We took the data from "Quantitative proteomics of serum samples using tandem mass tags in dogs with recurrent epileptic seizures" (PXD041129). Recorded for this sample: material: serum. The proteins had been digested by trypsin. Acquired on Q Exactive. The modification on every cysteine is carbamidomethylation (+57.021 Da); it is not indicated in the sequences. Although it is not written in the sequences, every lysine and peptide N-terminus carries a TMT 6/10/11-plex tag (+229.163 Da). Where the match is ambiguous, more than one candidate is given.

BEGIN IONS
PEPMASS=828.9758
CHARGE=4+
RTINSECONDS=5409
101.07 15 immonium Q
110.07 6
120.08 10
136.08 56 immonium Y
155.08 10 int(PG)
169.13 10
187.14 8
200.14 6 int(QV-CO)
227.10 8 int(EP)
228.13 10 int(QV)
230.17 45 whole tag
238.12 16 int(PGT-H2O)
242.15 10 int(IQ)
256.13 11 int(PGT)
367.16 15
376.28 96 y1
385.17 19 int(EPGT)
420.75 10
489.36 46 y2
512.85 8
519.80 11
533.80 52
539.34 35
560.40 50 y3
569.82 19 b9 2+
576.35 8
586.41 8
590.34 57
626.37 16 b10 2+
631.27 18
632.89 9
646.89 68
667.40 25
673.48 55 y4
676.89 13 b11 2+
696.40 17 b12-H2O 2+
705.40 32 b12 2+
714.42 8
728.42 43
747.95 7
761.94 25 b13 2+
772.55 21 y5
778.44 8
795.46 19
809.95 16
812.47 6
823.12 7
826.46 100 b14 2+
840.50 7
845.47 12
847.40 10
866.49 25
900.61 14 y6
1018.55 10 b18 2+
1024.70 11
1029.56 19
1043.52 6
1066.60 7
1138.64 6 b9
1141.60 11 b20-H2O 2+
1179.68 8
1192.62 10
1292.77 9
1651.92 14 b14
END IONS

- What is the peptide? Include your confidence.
  - PRPGVTEATITGLEPGTEYTIQVIALK, 0.99

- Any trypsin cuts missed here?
  There are none.

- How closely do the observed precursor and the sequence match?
  The calculated m/z is 828.9759, so the error is -0.2 ppm.

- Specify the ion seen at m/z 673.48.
  That's y4 at m/z 673.48, in other words the last 4 residues (IALK), charge 1+.

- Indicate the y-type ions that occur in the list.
  y1, y2, y3, y4, y5 and y6.